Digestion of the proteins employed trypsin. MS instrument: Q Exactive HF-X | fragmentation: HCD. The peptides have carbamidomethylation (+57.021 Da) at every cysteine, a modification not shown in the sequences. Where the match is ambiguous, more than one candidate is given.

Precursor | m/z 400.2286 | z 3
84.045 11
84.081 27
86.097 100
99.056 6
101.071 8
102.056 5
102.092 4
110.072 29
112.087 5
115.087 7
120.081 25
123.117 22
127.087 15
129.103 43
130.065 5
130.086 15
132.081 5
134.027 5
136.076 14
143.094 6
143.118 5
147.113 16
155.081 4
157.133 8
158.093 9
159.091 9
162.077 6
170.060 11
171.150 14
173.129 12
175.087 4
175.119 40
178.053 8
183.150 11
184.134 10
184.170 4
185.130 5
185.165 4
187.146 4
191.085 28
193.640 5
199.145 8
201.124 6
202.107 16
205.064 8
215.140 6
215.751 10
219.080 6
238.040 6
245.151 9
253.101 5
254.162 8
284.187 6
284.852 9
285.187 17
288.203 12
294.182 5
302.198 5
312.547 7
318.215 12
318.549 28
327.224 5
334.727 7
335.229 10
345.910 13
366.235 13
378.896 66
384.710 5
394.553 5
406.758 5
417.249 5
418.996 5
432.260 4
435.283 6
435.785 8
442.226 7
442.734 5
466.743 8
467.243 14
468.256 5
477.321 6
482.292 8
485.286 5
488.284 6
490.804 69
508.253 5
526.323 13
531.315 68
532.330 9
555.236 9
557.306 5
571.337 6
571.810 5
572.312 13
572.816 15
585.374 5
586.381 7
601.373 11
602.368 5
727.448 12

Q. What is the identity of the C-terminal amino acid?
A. R, arginine.

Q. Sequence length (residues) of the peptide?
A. Number of residues: 10.

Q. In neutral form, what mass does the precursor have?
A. 1197.664 Da, the result of (m/z minus 1.00728) times 3.

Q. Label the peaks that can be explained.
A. 175.12: y1 +R | 288.20: y2 +L | 727.45: y6 | 490.80: y8(2+) +PR | 526.32: y9(2+) +A | 219.08: b2 +M(ox)A | 158.09: y1-NH3 | 482.29: y8-NH3(2+) | 155.08: b2-CH4SO | 191.09: a2 | 378.90: precursor-CH4SO(3+) | 394.55: precursor-NH3(3+) | 84.05: immonium Q-NH3 | 86.10: immonium L/I | 101.07: immonium Q | 112.09: immonium R-NH3

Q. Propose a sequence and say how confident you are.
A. M(ox)APRPTQLLR - 98%

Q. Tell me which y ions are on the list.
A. y1, y2, y6, y8 and y9.

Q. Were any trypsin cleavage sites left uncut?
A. There are none.